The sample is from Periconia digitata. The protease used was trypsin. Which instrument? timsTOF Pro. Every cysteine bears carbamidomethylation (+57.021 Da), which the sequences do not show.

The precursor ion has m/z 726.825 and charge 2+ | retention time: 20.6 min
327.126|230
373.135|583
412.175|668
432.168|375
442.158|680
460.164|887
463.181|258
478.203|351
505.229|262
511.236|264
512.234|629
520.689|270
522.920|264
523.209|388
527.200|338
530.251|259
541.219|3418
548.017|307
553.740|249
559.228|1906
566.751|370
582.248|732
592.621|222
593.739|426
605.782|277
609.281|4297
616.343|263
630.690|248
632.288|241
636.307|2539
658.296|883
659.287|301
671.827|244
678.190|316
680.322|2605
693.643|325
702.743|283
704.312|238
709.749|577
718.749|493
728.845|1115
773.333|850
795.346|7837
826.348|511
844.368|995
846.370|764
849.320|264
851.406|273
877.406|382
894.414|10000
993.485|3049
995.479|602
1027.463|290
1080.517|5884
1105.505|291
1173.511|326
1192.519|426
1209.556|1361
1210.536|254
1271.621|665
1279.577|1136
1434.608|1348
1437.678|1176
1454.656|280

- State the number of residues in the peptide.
  Residue count: 14.

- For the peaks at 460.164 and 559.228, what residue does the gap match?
  The step is 99.064; valine (V) has residue mass 99.068 and matches it.

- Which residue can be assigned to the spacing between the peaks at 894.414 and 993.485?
  Between the peaks lies a gap of 99.071, matching valine (V), for which the residue mass is 99.068.

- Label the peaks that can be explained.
  512.234 y4 | 609.281 y5 +P | 680.322 y6 +A | 795.346 y7 +D | 894.414 y8 +V | 993.485 y9 +V | 1080.517 y10 +S | 1209.556 y11 +E | 373.135 b4 | 460.164 b5 +S | 559.228 b6 +V | 658.296 b7 +V | 773.333 b8 +D | 844.368 b9 +A | 1192.519 y11-NH3 | 632.288 y12-NH3 2+ | 442.158 b5-H2O | 541.219 b6-H2O | 826.348 b9-H2O | 1173.511 b12-H2O | 432.168 a5 | 463.181 int. PSYD

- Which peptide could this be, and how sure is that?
  DGAESVVDAPSYDK (almost certain, 99%)